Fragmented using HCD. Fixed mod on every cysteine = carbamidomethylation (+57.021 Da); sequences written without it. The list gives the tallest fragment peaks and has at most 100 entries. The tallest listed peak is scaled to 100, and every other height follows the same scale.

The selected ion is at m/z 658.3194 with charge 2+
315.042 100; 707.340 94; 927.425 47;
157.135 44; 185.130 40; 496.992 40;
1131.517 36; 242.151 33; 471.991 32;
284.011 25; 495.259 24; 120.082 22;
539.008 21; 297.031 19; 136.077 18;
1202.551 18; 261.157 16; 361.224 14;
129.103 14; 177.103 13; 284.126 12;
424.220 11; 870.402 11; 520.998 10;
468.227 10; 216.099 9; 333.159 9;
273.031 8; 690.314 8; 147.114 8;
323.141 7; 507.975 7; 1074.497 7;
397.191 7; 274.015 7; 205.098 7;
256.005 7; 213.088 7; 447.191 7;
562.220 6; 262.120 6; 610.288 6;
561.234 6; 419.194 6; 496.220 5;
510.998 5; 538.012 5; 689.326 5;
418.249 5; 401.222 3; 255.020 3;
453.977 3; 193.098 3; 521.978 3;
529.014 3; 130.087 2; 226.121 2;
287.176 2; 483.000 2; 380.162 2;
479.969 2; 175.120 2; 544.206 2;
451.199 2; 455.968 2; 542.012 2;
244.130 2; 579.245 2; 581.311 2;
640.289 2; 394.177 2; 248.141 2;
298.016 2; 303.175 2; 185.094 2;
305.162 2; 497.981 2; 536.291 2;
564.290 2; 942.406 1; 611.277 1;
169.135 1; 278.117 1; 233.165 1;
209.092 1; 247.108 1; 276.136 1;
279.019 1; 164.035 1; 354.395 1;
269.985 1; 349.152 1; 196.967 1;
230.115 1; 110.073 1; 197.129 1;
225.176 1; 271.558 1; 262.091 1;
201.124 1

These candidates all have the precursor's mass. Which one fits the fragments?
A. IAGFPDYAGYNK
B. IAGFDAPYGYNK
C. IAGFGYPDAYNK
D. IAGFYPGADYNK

C - IAGFGYPDAYNK.

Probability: 0.99
Annotated peaks:
imm(F): 120.082
y1-H2O: 129.103
y1-NH3: 130.087
imm(Y): 136.077
y1: 147.114
a2: 157.135
internal-GF-CO: 177.103
internal-PD-CO: 185.094
b2: 185.130
internal-GF: 205.098
internal-PD: 213.088
b3: 242.151
y2-NH3: 244.130
y2: 261.157
internal-GFG: 262.120
internal-AGF: 276.136
internal-YN: 278.117
internal-PDA: 284.126
internal-AGFG: 333.159
internal-AYN: 349.152
y3: 424.220
internal-YPDA: 447.191
y4: 495.259
internal-PDAYN: 561.234
y5: 610.288
y6-H2O: 689.326
y6-NH3: 690.314
y6: 707.340
y7: 870.402
y8: 927.425
y9: 1074.497
y10: 1131.517
y11: 1202.551